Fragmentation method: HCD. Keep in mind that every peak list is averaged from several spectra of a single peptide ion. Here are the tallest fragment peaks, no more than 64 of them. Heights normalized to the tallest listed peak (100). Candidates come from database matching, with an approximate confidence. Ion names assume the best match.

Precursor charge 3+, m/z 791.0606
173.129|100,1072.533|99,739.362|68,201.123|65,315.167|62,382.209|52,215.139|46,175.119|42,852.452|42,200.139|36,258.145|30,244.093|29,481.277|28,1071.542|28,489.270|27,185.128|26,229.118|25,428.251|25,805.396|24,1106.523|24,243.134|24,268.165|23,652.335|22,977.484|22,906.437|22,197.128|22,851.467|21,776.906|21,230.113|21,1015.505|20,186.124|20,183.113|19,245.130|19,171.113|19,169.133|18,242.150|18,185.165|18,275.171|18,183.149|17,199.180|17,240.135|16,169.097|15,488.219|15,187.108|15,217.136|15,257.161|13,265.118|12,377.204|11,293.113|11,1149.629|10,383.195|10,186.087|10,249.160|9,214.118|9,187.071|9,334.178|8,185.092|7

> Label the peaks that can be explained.
y2 275.171, y4 489.270, y5 652.335, y6 739.362, y7 852.452, y8 1015.505, y9 1072.533, y14(2+) 776.906, b2 201.123, b3 315.167, b4 428.251, y2-18 257.161, y2-17 258.145, b2-18 183.113, a2 173.129, GL internal 171.113, NV-28 internal 186.124, NV internal 214.118, LM-28 internal 217.136, LM internal 245.130, PGL internal 268.165, GYL internal 334.178, PGLN internal 382.209, PGLNV internal 481.277, NLME internal 488.219

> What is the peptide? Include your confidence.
{"SINLMEMPGLNVGYLSYN[Deamidated]VQK": "99%"}

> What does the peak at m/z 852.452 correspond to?
The peak at m/z 852.452 is y7: the last 7 residues (LSYNVQK), charge 1+.